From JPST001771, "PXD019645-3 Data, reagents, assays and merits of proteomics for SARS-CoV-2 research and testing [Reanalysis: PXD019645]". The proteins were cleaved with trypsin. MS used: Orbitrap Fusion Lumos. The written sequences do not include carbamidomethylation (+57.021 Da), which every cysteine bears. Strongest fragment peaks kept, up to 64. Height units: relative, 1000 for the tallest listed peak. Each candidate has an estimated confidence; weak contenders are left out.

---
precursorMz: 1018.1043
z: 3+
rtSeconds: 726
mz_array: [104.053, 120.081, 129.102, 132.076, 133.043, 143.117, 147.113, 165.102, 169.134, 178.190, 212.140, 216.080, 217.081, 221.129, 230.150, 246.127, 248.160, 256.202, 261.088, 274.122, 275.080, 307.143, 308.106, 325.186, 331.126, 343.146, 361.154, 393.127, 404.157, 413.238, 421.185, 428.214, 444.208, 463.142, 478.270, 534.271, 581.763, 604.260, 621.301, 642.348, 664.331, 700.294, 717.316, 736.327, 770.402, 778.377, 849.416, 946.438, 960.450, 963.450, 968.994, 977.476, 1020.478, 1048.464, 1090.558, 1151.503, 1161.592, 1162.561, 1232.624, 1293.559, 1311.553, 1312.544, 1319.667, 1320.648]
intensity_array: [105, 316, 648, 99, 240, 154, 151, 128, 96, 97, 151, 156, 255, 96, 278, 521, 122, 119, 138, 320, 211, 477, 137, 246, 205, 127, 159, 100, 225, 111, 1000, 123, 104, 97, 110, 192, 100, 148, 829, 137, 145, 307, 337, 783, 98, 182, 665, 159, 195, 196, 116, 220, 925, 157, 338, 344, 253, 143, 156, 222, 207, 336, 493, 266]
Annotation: imm M at 104.053 | imm F at 120.081 | y_1-H2O at 129.102 | imm C(cam) at 133.043 | y_1 at 147.113 | TK-H2O internal at 212.140 | b_2 at 217.081 | TK internal at 230.150 | ME internal at 261.088 | NC internal at 275.080 | y_2 at 307.143 | FC internal at 308.106 | PVQ internal at 325.186 | MM[Oxidation]N internal at 393.127 | y_3-NH3 at 404.157 | y_3 at 421.185 | b_4-H2O at 428.214 | CMGN internal at 463.142 | y_4 at 534.271 | b_10 2+ at 581.763 | y_5 at 621.301 | b_6 at 642.348 | y_6 at 736.327 | b_7 at 770.402 | y_7 at 849.416 | y_8-NH3 at 946.438 | y_8 at 963.450 | y_9 at 1020.478 | b_9 at 1048.464 | y_10 at 1151.503 | b_11 at 1293.559 | y_11 at 1311.553
Sequence: TDTKPVQMM[Oxidation]NMEATFCMGNIDSINCK (confidence 50%); alternatively TDTKPVQM[Oxidation]MNMEATFCMGNIDSINCK (confidence 45%)
Same sequence; the site is what is uncertain.